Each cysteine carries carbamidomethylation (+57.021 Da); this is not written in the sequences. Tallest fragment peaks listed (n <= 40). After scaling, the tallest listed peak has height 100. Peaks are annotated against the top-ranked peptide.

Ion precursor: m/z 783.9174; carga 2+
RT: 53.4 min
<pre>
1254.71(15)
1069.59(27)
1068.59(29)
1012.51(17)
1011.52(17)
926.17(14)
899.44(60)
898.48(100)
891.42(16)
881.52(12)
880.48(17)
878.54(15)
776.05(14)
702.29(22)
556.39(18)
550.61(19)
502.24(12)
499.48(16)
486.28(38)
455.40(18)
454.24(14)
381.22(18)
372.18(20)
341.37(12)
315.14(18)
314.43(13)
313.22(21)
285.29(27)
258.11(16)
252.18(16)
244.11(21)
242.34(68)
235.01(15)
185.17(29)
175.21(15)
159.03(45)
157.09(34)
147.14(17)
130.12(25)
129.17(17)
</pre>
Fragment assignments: 129.17 -> y1-H2O | 130.12 -> y1-NH3 | 147.14 -> y1 | 157.09 -> a2 | 159.03 -> imm(W) | 185.17 -> b2 | 242.34 -> b3 | 285.29 -> a4 | 313.22 -> b4 | 486.28 -> y4 | 499.48 -> b5 | 556.39 -> b6 | 702.29 -> y6 | 880.48 -> y8-H2O | 881.52 -> y8-H2O 13C | 898.48 -> y8 | 899.44 -> y8 13C | 1011.52 -> y9 | 1068.59 -> y10 | 1254.71 -> y11
Plausible peptides: {"ALGAWGLPVSEHTTK": "99%"}
Monoisotopic mass: 1565.8202 Da
Precursor error: +0.0 ppm
Matched intensity: 66%
Backbone bonds with an ion: 9 of 14
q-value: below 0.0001
Precursor neutral mass: 1565.820 Da

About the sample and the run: The material is from Mycolicibacterium smegmatis. Conditions of this sample: material: whole cells; medium: Middlebrook 7H9; time: mid-exponential phase (OD600 0.8); genotype: wild type. Digestion of the proteins employed trypsin. The instrument used was Orbitrap Fusion. Fragment m/z values are accurate only to about 0.5.